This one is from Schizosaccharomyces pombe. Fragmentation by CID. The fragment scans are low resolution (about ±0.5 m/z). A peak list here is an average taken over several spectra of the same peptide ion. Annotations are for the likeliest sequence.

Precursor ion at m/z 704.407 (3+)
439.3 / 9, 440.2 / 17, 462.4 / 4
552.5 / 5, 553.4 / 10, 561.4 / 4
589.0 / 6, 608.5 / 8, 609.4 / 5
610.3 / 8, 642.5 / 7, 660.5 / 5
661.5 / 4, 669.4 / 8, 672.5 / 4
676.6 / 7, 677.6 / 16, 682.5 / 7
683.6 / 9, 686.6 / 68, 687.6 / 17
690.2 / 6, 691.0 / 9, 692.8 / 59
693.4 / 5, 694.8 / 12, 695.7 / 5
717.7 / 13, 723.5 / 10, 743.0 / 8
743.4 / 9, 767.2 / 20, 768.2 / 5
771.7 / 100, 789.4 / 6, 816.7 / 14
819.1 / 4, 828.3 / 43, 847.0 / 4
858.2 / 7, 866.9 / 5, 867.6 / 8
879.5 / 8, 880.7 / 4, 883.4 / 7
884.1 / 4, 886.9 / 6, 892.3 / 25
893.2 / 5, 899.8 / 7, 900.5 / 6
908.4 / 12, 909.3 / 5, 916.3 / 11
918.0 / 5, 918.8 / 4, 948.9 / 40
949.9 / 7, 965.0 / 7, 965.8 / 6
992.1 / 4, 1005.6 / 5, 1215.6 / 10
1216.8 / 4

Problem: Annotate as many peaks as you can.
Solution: y4 (462.4) | y5 +V (561.4) | y6 +V (660.5) | y7 +E (789.4) | y9 +SE (1005.6) | y11 +PL (1215.6) | y11^2 (608.5) | y12^2 +R (686.6) | y13^2 +L (743.4) | y14^2 +G (771.7) | y15^2 +L (828.3) | y16^2 +Q (892.3) | y17^2 +I (948.9) | y18^2 +S (992.1) | y6-18 (642.5) | y8-18 (900.5) | y12-18^2 (677.6) | b4-18 (439.3) | b4-17 (440.2) | b6-17 (610.3) | b7-17 (723.5) | b8-17 (879.5) | b14-18^2 (767.2) | b15-18^2 (816.7)

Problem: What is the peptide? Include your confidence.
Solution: QSIQLGLRPLSEEVVTTLK 99%

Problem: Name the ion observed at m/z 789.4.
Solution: Peak m/z 789.4 -> y7: the last 7 residues (EVVTTLK), charge 1+.

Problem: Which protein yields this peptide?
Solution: Transcription initiation factor TFIID subunit taf73 (taf73, O74319), residues 238 to 256.

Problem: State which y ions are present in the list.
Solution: y4, y5, y6, y7, y9, y11, y12, y13, y14, y15, y16, y17 and y18.

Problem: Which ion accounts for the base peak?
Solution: m/z: 771.7 | Ion: y14^2 | Description: the last 14 residues (GLRPLSEEVVTTLK), charge 2+